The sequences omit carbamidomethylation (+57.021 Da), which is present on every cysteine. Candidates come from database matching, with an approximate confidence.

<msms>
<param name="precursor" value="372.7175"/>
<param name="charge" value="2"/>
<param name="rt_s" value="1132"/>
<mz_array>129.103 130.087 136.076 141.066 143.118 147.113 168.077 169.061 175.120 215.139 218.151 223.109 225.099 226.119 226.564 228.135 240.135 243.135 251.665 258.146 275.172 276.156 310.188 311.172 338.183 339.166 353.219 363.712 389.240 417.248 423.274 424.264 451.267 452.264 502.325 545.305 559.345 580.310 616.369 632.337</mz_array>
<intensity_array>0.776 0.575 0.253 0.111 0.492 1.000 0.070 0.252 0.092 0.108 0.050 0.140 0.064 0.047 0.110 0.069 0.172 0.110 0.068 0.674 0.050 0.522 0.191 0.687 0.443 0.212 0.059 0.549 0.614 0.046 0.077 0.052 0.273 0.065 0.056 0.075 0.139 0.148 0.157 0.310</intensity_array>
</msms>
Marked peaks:
- 129.10: y1-H2O
- 130.09: y1-NH3
- 147.11: y1
- 168.08: b2-H2O
- 169.06: b2-NH3
- 215.14: internal IE-CO
- 225.10: b3-H2O
- 228.14: internal GGI
- 243.14: internal IE
- 251.67: y4++
- 258.15: y2-H2O
- 276.16: y2
- 338.18: b4-H2O
- 339.17: b4-NH3
- 363.71: parent-H2O++
- 389.24: y3
- 451.27: b5-H2O
- 502.33: y4
- 559.35: y5
- 580.31: b6-H2O
- 616.37: y6
Ranked matches:
* QGGIIEK (near certain)
Modifications: none; Molecular formula: C32H57N9O11; Calculated monoisotopic mass: 743.4178 Da; Precursor error: +3.6 ppm; Observed mass: 743.420 Da; Stretches of unproven order: none

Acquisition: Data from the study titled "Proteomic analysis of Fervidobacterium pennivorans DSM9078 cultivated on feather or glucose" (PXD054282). Species sampled: Fervidobacterium pennivorans DSM 9078. Conditions of this sample: strain: DSM 9078; genome: CP003260. Digestion enzyme: trypsin. Which instrument? Orbitrap Exploris 480.